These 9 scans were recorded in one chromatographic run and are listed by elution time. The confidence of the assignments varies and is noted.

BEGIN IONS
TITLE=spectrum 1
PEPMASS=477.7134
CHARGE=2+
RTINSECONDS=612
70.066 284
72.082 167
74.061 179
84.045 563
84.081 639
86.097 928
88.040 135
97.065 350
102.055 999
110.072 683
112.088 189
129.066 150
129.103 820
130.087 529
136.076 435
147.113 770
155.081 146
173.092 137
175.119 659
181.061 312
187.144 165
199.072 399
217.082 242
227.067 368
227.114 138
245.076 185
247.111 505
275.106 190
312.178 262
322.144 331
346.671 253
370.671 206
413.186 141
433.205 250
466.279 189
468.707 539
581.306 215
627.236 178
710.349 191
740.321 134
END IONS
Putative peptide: EDEDRYK
Conf.: near certain
Precursor mass error: +3.4 ppm
Backbone bonds with an ion: 5 of 6
Taxon: Caenorhabditis elegans
Neutral mass: 953.412 Da
Stretches of unproven order: R5-Y6
Annotation: 102.055 a1 | 129.103 y1-H2O | 147.113 y1 | 84.081 imm(K-NH3) | 84.045 imm(E-H2O) | 468.707 prec-H2O++ | 130.087 y1-NH3 | 136.076 imm(Y) | 227.067 b2-H2O | 346.671 y5-H2O++ | 217.082 a2 | 581.306 y4 | 710.349 y5 | 112.088 imm(R-NH3) | 466.279 y3 | 245.076 b2 | 627.236 b5-H2O | 413.186 y6++ | 88.040 imm(D)

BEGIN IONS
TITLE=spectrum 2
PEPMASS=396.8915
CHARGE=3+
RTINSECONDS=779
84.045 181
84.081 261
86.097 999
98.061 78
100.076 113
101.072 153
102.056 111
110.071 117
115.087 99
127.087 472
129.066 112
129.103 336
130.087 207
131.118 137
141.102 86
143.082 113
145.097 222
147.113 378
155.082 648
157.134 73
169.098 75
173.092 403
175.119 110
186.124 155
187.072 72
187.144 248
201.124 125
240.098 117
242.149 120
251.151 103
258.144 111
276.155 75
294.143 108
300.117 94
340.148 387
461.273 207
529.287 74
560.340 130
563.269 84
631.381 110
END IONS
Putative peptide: IQQSTAVK[+57.0215]EK
Conf.: likely
Neutral mass: 1187.653 Da
Annotation: 86.097 imm(L/I) | 147.113 y1 | 129.103 y1-H2O | 84.081 imm(K-NH3) | 130.087 y1-NH3 | 461.273 y3 | 84.045 imm(E-H2O) | 101.072 imm(Q) | 560.340 y4 | 242.149 b2 | 258.144 y2-H2O | 102.056 imm(E) | 631.381 y5 | 276.155 y2 | 529.287 y9-H2O++

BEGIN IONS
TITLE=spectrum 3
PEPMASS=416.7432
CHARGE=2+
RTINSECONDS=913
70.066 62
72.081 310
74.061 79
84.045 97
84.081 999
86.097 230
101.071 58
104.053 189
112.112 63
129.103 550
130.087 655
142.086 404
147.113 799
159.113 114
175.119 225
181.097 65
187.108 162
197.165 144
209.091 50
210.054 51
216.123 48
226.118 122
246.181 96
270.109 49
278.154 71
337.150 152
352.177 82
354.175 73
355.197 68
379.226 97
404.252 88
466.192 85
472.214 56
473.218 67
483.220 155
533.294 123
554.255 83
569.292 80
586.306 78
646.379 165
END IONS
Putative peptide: K[+58.0055]LEGTVK
Conf.: likely
Neutral mass: 831.472 Da
Annotation: 84.081 imm(K-NH3) | 147.113 y1 | 130.087 y1-NH3 | 129.103 y1-H2O | 72.081 imm(V) | 86.097 imm(L/I) | 646.379 y6 | 533.294 y5 | 159.113 a1 | 84.045 imm(E-H2O) | 246.181 y2 | 404.252 y4 | 569.292 b5-H2O | 74.061 imm(T)

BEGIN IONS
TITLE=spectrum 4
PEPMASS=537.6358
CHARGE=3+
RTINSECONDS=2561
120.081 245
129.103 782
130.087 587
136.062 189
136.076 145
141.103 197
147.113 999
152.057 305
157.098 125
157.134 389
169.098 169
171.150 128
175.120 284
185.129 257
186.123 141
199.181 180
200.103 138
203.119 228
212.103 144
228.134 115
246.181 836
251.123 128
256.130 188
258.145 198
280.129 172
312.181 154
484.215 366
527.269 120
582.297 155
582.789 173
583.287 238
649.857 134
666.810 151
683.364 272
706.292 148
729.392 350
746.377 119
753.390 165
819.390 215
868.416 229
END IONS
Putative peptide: LAQK[+57.0215]DGLVPRDDVK
Conf.: long shot
Neutral mass: 1609.886 Da
Annotation: 147.113 y1 | 246.181 y2 | 129.103 y1-H2O | 130.087 y1-NH3 | 157.134 a2 | 484.215 internal-PRDD | 729.392 y6 | 683.364 b12++ | 185.129 b2 | 583.287 internal-PRDDV | 649.857 y11++

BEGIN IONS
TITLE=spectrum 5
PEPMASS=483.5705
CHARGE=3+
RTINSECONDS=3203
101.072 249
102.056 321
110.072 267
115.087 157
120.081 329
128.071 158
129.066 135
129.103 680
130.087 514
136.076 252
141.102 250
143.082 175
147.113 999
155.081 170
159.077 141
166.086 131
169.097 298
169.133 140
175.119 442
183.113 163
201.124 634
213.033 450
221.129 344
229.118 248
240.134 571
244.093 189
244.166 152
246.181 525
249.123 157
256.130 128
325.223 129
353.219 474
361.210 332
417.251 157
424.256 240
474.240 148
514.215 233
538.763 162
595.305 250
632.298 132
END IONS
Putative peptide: EELERQDMLER with an M+1 precursor
Conf.: likely
Neutral mass: 1447.690 Da (M+1 peak)
Annotation: 175.119 y1 | 102.056 a1 | 595.305 y9++ | 101.072 imm(Q) | 538.763 y8++ | 417.251 y3 | 474.240 y7++

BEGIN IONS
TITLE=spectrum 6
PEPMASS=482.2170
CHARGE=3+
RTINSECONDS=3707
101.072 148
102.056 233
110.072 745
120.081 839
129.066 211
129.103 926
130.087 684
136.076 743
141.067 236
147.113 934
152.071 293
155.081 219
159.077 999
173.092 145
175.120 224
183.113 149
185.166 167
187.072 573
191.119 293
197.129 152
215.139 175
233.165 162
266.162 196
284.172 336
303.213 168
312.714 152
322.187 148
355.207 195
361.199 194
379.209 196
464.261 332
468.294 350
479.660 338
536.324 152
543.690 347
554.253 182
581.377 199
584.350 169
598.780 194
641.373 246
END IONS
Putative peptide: none found
Neutral mass: 1443.629 Da

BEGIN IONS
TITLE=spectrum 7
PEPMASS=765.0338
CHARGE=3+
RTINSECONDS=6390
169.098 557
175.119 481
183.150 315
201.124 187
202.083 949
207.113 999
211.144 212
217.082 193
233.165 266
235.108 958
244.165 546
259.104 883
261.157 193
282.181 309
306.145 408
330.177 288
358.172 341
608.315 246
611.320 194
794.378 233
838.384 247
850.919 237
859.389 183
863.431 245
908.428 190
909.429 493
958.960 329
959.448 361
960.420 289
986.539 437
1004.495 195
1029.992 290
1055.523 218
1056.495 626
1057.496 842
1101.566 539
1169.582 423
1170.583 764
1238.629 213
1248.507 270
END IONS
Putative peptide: YAAASELSFDHN[+0.9840]GNLNTNVVR
Conf.: very likely
Precursor mass error: +1.1 ppm
Backbone bonds with an ion: 9 of 20
Taxon: Caenorhabditis elegans
Neutral mass: 2292.080 Da
Stretches of unproven order: Y1-A2, S5-E6, S8-D10, G13-V20
Annotation: 207.113 a2 | 235.108 b2 | 1101.566 y10 | 175.119 y1 | 986.539 y9 | 306.145 b3 | 958.960 y17++ | 1029.992 y19++ | 850.919 y15++ | 794.378 y14++ | 1238.629 y11

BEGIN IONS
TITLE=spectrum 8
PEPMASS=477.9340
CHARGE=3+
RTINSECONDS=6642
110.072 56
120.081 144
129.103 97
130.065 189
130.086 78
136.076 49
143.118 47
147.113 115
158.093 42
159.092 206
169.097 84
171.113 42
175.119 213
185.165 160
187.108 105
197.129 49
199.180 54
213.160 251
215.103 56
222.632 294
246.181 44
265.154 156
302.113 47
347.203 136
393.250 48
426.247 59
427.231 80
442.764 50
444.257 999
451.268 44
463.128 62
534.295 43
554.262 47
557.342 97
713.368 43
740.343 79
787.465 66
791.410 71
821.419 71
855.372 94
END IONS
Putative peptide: no peptide assigned
Neutral mass: 1430.780 Da

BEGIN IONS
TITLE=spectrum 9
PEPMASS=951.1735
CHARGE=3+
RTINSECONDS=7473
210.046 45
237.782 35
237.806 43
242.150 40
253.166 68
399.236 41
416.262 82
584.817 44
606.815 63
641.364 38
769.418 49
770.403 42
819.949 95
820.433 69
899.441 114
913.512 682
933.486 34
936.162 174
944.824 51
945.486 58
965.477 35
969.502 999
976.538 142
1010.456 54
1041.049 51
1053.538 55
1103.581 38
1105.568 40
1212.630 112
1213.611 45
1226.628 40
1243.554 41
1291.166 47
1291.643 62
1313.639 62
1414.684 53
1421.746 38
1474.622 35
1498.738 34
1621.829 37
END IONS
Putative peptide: LRELEEELRAAGAVTPSDPAVTEAVAR with an M+1 precursor
Conf.: very likely
Backbone bonds with an ion: 11 of 26
Taxon: Caenorhabditis elegans
Neutral mass: 2850.499 Da (M+1 peak)
Stretches of unproven order: L1-R2, L4-E5, L8-R9, A10-V14, P16-D18, P19-A20, V21-E23, A24-R27
Annotation: 969.502 b18++ | 913.512 y9 | 976.538 y20++ | 899.441 b7 | 1212.630 y12 | 819.949 b15++ | 416.262 y4 | 253.166 b2-NH3 | 606.815 y12++ | 1053.538 b20++ | 1041.049 y21++ | 944.824 prec-H2O+++ | 769.418 b14++ | 1291.166 y25++ | 584.817 b9++ | 770.403 b6 | 399.236 b3 | 242.150 internal-AVA | 1105.568 y22++ | 1226.628 y24++ | 1421.746 b13-NH3 | 641.364 b5 | 1621.829 b15-NH3

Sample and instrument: The study's record names Caenorhabditis elegans and Homo sapiens. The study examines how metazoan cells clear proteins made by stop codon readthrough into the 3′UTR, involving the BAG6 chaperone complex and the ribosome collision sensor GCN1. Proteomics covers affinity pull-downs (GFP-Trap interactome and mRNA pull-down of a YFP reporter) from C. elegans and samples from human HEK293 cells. The peptides come from proteins digested with trypsin. Precursors were fragmented using HCD; instrument: Q Exactive HF.